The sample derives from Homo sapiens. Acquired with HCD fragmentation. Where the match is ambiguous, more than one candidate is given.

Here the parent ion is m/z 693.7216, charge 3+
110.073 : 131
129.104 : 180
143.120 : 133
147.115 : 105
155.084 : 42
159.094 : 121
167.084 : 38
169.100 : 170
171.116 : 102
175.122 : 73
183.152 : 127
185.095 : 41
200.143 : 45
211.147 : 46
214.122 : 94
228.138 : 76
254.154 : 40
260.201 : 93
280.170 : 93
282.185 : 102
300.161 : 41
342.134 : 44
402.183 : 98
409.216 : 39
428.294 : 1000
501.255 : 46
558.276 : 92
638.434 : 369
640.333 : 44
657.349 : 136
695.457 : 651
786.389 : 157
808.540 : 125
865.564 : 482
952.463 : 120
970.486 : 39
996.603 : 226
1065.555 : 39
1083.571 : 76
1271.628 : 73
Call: WSQVGVEPSIMGIGPIPAIK
Probability correct: 99%
Competing matches: -
Matched intensity: 90%; Bonds covered: 14 of 19; Taxon: Homo sapiens; Measured neutral mass: 2078.143 Da; Stretches of unproven order: W1-Q3, P8-S9, P15-I16, P17-A18
Matched peaks: 129.104 y(1)-H2O; 143.120 internal GI-CO; 147.115 y(1); 155.084 internal GP; 159.094 Imm-W; 167.084 internal PS-H2O; 169.100 internal PA; 171.116 internal GI; 183.152 internal PI-CO; 185.095 internal PS; 200.143 internal QV-CO; 211.147 internal PI; 228.138 internal QV; 260.201 y(2); 282.185 internal IPA; 402.183 b(3); 428.294 y(4); 501.255 b(4); 558.276 b(5); 638.434 y(6); 657.349 b(6); 695.457 y(7); 786.389 b(7); 808.540 y(8); 865.564 y(9); 952.463 b(9)-H2O; 970.486 b(9); 996.603 y(10); 1065.555 b(10)-H2O; 1083.571 b(10); 1271.628 b(12)